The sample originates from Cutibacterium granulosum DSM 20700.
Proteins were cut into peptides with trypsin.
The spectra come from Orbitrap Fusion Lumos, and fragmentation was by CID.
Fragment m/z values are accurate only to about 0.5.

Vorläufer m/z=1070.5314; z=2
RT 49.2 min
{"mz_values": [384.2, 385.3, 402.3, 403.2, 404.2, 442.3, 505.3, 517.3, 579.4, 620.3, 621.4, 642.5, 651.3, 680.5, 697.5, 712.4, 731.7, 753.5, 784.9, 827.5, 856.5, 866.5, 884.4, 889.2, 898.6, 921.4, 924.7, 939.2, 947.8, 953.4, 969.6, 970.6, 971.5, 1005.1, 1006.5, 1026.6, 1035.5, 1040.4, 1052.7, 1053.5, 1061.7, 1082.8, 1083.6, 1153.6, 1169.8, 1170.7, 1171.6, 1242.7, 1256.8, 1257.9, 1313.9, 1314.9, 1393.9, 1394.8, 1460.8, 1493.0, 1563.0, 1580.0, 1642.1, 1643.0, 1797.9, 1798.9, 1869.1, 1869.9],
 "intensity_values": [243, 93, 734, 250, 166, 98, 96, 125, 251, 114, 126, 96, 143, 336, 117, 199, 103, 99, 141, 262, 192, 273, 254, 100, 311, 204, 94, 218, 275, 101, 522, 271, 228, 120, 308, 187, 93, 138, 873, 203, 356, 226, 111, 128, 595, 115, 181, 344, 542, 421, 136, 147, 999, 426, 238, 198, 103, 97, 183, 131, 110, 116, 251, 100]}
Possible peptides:
1. MDNLSSVHSSIAAFTHVAPR: 0.99
Mods: none
Elemental formula: C92H146N28O29S
Calculated mass: 2139.0531 Da
Error: -2.3 ppm
Measured neutral mass: 2139.048 Da
Order taken from the database: N3-S5, P19-R20
Interpreted peaks: 442.3: y4+, 579.4: y5+, 680.5: y6+, 827.5: y7+, 898.6: y8+, 969.6: y9+, 1082.8: y10+, 1169.8: y11+, 1256.8: y12+, 1393.9: y13+, 697.5: y13++, 1493.0: y14+, 1580.0: y15+, 947.8: y18++, 1005.1: y19++, 884.4: b8+, 971.5: b9+, 1171.6: b11+, 1242.7: b12+, 1460.8: b14+, 1797.9: b17+, 1869.1: b18+, 1563.0: y15-NH3+, 866.5: b8-H2O+, 1153.6: b11-H2O+, 620.3: a6+, 856.5: a8+, 1061.7: precursor-H2O++, 970.6: y9+ iso1, 1083.6: y10+ iso1, 1170.7: y11+ iso1, 1257.9: y12+ iso1, 1394.8: y13+ iso1, 1798.9: b17+ iso1